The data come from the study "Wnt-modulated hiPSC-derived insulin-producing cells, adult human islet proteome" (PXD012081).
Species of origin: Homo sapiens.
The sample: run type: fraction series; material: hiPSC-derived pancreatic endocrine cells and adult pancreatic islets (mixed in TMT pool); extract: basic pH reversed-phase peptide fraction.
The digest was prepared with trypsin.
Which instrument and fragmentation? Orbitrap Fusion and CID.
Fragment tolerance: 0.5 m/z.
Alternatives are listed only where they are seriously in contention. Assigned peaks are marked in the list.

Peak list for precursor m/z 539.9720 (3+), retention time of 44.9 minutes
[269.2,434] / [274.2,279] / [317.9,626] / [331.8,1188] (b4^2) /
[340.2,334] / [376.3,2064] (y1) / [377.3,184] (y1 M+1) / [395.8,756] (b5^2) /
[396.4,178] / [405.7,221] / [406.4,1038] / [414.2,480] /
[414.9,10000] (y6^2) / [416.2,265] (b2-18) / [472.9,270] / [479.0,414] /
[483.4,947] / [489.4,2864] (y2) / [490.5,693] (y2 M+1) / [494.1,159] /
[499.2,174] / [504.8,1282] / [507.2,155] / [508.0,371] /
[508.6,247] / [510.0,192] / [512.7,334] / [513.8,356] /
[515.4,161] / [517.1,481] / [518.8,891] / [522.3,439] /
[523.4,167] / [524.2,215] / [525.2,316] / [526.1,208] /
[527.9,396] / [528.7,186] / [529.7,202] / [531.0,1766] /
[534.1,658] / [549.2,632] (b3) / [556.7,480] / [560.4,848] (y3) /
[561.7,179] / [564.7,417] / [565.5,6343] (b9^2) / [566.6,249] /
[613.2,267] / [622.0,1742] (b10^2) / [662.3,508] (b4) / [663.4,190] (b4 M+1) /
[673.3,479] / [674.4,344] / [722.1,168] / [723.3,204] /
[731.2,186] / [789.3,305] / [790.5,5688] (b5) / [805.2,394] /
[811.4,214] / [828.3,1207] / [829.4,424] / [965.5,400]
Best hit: [TMT6plex]-GM[Oxidation]DLQPGNALK[TMT6plex] (0.99)
Mods: a TMT 6/10/11-plex tag on the N-terminus, oxidation on M2 and a TMT 6/10/11-plex tag on K11 | Molecular formula: C64[13C]8H122N16[15N]2O21S | Matched intensity: 62% | Cleavages seen: 6 of 10 | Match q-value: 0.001 | Measured neutral mass: 1616.894 Da | Order not fixed by the main ion series: G1-D3, P6-N8